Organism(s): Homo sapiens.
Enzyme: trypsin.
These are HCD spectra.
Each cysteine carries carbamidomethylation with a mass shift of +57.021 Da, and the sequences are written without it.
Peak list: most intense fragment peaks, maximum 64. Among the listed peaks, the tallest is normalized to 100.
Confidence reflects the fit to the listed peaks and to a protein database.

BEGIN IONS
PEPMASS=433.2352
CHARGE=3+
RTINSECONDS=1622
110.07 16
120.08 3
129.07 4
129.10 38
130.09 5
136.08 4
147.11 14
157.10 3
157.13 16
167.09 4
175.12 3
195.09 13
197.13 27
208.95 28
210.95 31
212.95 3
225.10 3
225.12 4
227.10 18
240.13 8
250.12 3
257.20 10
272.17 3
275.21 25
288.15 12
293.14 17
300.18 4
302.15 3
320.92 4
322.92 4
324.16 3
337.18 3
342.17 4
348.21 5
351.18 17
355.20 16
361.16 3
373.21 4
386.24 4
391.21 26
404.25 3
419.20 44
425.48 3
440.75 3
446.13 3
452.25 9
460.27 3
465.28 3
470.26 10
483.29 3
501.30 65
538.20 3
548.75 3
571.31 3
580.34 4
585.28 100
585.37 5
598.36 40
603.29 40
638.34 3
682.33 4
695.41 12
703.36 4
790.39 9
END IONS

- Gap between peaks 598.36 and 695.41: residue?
  For a gap of 97.05, the match is proline (P), with residue mass 97.05.

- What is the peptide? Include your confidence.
  (-17.03)-QIGHPSPPPEKK (0.99)

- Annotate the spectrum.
  110.07: imm(H)
129.10: y1-H2O
130.09: y1-NH3
147.11: y1
167.09: GH-CO internal
195.09: GH internal
197.13: a2
225.12: b2
227.10: PE internal
250.12: b5-NH3++
257.20: y2-H2O
275.21: y2
293.14: b6-H2O++
302.15: b6++
324.16: PPE internal
348.21: y6++
355.20: PEK internal
386.24: y3-H2O
391.21: a4
404.25: y3
419.20: b4
452.25: PPEK internal
483.29: y4-H2O
501.30: y4
580.34: y5-H2O
585.28: b6-H2O
598.36: y5
603.29: b6
682.33: b7-H2O
695.41: y6

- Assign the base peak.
  The peak at m/z 585.28 is the ion b6-H2O, which here means the first 6 residues (QIGHPS), charge 1+ after loss of water.

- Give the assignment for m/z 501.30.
  That peak, m/z 501.30, is y4: the last 4 residues (PEKK), charge 1+.

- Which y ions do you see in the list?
  y1, y2, y3, y4, y5 and y6.